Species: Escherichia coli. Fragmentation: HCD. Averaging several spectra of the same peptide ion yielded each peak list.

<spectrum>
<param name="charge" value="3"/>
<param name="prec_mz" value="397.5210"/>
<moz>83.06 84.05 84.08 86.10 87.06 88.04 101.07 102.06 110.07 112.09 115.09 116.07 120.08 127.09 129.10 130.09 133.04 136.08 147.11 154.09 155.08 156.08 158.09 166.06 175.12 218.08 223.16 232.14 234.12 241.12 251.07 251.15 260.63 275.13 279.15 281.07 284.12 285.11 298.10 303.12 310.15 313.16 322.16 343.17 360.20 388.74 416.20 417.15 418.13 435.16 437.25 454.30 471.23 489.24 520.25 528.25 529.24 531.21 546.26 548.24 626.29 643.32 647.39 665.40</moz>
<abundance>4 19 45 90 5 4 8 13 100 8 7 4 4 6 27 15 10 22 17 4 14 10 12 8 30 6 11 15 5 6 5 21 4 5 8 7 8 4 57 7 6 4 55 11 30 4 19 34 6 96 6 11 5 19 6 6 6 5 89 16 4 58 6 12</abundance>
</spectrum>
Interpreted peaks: 175.12 is y1 +R, 232.14 is y2 +G, 360.20 is y3 +Q, 489.24 is y4 +E, 546.26 is y5 +G, 643.32 is y6 +P, 322.16 is y6²⁺, 298.10 is b2 +C(cam)H, 435.16 is b3 +H, 218.08 is b3²⁺, 548.24 is b4 +L, 158.09 is y1-NH3, 343.17 is y3-NH3, 471.23 is y4-H2O, 528.25 is y5-H2O, 529.24 is y5-NH3, 626.29 is y6-NH3, 313.16 is y6-H2O²⁺, 417.15 is b3-H2O, 133.04 is a1, 520.25 is a4, 127.09 is int PG-CO, 155.08 is int PG, 223.16 is int HL-CO, 251.15 is int HL, 275.13 is int HH, 284.12 is int PGE, 84.05 is immonium E-H2O, 86.10 is immonium L/I, 101.07 is immonium Q, 102.06 is immonium E, 110.07 is immonium H, 112.09 is immonium R-NH3
Candidate sequences:
- C(cam)HHLPGEQGR: very high
Mods: carbamidomethylation on C1 | Theoretical neutral mass: 1189.5411 Da | Intensity explained: 75% | Protein: Ribosomal RNA small subunit methyltransferase G (rsmG, P0A6U5) | Position in protein: 151-160 | Organism: Escherichia coli | Order not fixed by the main ion series: C1-H2